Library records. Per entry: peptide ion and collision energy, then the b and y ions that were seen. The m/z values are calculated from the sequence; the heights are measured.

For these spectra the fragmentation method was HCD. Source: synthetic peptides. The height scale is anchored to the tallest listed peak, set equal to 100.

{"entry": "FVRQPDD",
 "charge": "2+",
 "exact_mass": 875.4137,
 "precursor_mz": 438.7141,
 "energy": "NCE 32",
 "Mz": [134.045, 247.144, 266.156, 346.124, 403.245, 531.304, 630.284, 729.353, 743.383],
 "int": [15, 14, 8, 18, 36, 53, 100, 44, 14],
 "ann": ["y1", "b2", "b4++", "y3", "b3", "b4", "y5", "y6", "b6"]}

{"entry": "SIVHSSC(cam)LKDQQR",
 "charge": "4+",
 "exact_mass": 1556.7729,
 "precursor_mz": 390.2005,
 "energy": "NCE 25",
 "Mz": [175.119, 201.123, 303.178, 337.683, 338.180, 394.225, 420.203, 431.236, 453.226, 474.240, 490.921, 517.756, 546.263, 561.272, 629.802, 674.358, 679.336, 787.442],
 "int": [6, 9, 3, 3, 1, 3, 78, 8, 100, 8, 14, 9, 15, 67, 19, 7, 2, 2],
 "ann": ["y1", "b2", "y2", "y5++", "b9+++", "y6++", "y10+++", "y3", "y11+++", "y7++", "y12+++", "y8++", "y4", "y9++", "y10++", "y5", "y11++", "y6"]}

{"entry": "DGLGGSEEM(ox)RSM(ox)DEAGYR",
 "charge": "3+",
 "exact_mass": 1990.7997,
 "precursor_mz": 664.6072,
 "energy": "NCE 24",
 "Mz": [173.056, 286.140, 343.161, 400.183, 466.241, 550.743, 595.283, 624.261, 688.782, 710.310, 753.303, 796.819, 825.330, 853.841, 910.383, 944.378],
 "int": [3, 9, 4, 1, 1, 2, 2, 3, 6, 2, 8, 10, 25, 100, 2, 2],
 "ann": ["b2", "b3", "b4", "b5", "y4", "y9++", "y5", "y10++", "y11++", "y6", "y12++", "y13++", "y14++", "y15++", "y16++", "y8"]}

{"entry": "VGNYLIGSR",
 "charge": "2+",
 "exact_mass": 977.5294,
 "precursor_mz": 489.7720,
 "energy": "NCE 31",
 "Mz": [136.074, 157.097, 175.119, 262.151, 271.140, 319.172, 432.257, 434.203, 545.341, 547.287, 660.372, 708.404, 822.447, 879.468],
 "int": [10, 19, 12, 5, 37, 60, 100, 8, 95, 4, 1, 50, 30, 89],
 "ann": ["immonium Y", "b2", "y1", "y2", "b3", "y3", "y4", "b4", "y5", "b5", "b6", "y6", "y7", "y8"]}

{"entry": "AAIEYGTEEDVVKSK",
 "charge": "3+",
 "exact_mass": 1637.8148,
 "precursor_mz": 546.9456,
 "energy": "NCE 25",
 "Mz": [143.081, 147.113, 234.145, 256.166, 362.240, 385.208, 402.727, 461.308, 467.248, 517.772, 546.283, 548.271, 560.377, 627.814, 675.404, 692.336, 748.878, 784.396, 804.446, 933.489, 1034.536, 1091.558, 1254.621],
 "int": [20, 1, 5, 12, 5, 8, 1, 5, 2, 6, 40, 2, 4, 100, 5, 98, 99, 17, 5, 5, 2, 6, 3],
 "ann": ["b2", "y1", "y2", "b3", "y3", "b4", "y7++", "y4", "y8++", "y9++", "y10++", "b5", "y5", "y11++", "y6", "y12++", "y13++", "y14++", "y7", "y8", "y9", "y10", "y11"]}

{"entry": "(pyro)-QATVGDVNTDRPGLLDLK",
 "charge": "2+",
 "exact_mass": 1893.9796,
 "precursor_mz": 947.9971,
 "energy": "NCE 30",
 "Mz": [147.113, 260.197, 284.124, 375.224, 383.193, 440.214, 488.308, 555.241, 564.325, 601.392, 621.346, 654.309, 658.413, 670.880, 728.394, 755.466, 756.904, 806.439, 856.963, 869.400, 911.567, 1026.594, 1127.642, 1140.528, 1241.685, 1294.602, 1340.753, 1407.686, 1455.780, 1512.802, 1520.770, 1635.797, 1748.881],
 "int": [30, 100, 12, 20, 33, 10, 10, 22, 1, 2, 6, 5, 1, 36, 4, 14, 16, 7, 5, 2, 18, 6, 9, 11, 19, 2, 8, 5, 5, 17, 6, 40, 5],
 "ann": ["y1", "y2", "b3", "y3", "b4", "b5", "y4", "b6", "y10++", "y5", "y11++", "b7", "y6", "y12++", "y13++", "y7", "y14++", "y15++", "y16++", "b9", "y8", "y9", "y10", "b11", "y11", "b13", "y12", "b14", "y13", "y14", "b15", "b16", "b17"]}